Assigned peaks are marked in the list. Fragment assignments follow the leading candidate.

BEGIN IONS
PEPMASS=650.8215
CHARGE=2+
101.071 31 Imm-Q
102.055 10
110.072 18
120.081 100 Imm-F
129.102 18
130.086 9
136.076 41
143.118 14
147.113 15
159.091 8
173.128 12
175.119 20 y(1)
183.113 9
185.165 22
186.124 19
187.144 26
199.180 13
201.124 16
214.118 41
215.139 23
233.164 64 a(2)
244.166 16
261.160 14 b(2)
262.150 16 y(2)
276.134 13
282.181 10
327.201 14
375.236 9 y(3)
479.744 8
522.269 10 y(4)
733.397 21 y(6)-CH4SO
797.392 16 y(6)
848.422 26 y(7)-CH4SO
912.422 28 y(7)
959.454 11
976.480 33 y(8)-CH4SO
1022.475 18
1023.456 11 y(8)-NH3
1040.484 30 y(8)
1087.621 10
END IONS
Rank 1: LFQDFQM(ox)LSR
Estimated confidence: confident, 99%
PTMs: oxidation on M7 | Formula: C58H89N15O17S | Calculated monoisotopic mass: 1299.6282 Da | Error: +0.2 ppm | Bond coverage: 7 of 9 | From protein: DNA helicase (atrx, A0A8M9QKH6) | Protein's organism: Danio rerio | Precursor neutral mass: 1299.628 Da | Order not shown by the fragments: L1-F2, F5-Q6

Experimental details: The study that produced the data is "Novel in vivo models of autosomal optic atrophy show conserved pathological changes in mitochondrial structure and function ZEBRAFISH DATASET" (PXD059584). The sample derives from Danio rerio. The sample: material: larval heads. For digestion, trypsin was used. Measured on Q Exactive. These are deconvoluted peaks, so an ion of higher charge, the precursor included, can appear at its 1+ m/z.